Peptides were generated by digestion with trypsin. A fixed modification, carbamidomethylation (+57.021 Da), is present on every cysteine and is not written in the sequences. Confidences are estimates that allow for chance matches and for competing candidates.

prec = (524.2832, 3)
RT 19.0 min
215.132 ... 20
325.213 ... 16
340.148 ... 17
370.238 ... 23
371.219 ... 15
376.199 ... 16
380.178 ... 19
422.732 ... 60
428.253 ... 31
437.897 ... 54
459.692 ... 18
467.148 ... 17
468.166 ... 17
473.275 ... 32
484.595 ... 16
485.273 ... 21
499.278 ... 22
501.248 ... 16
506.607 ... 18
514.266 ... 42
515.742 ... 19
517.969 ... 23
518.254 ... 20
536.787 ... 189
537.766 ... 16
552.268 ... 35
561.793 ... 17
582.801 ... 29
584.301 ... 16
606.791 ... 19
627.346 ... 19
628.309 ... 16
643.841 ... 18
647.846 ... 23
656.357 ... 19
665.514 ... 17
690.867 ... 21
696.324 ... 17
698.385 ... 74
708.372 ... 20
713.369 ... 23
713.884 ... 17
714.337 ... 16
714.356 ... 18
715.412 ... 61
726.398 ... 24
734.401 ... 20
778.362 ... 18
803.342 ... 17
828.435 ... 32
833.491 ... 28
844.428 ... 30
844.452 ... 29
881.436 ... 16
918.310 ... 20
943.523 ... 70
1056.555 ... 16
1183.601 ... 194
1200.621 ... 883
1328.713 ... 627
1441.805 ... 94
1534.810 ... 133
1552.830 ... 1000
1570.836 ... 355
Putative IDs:
1) EIKQEVEALRAER - almost certain
PTMs: none; Calculated mass: 1569.8475 Da; Precursor error: -12.5 ppm; Matched intensity: 56%; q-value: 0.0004; Order not fixed by the main ion series: A8-R13
Annotated peaks:
y(10)	1200.621
y(11)	1328.713
parent	1570.836
y(10)-NH3	1183.601
y(9) 2+	536.787
y(12)	1441.805
y(6)-NH3	698.385
y(8)	943.523
y(6)	715.412
y(7) 2+	422.732
y(4)-NH3	514.266
y(7)	844.452
b(4)	499.278
y(11)-NH3 2+	656.357
y(5)-NH3	627.346